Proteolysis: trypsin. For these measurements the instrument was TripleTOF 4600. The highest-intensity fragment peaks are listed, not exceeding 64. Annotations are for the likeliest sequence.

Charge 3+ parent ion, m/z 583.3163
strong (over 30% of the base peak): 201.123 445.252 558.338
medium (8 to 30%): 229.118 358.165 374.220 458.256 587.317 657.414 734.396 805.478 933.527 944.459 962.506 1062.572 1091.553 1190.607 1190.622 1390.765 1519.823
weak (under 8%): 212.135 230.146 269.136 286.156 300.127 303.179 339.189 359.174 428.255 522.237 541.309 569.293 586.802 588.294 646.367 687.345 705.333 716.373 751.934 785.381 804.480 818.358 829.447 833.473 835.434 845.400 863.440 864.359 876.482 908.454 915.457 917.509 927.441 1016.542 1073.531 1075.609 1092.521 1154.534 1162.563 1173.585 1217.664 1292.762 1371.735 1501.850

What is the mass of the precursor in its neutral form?
That works out to 1746.927 Da: (m/z − 1.00728) × 3.

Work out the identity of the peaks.
558.338 (y5), 445.252 (y4), 201.123 (a2), 944.459 (b8), 1062.572 (y9), 1519.823 (y13), 1091.553 (b9), 229.118 (b2), 1190.607 (b10), 657.414 (y6), 374.220 (y3), 933.527 (y8), 358.165 (b3), 587.317 (y10-NH3++), 458.256 (y8-H2O++), 1390.765 (y12), 804.480 (y7), 286.156 (y2-NH3), 541.309 (y5-NH3), 303.179 (y2), 586.802 (b10-H2O++), 646.367 (y11++), 1073.531 (b9-H2O), 1173.585 (b10-NH3), 927.441 (b8-NH3)

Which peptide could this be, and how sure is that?
1. DLEVTKEEFVLAAQR, probability 0.99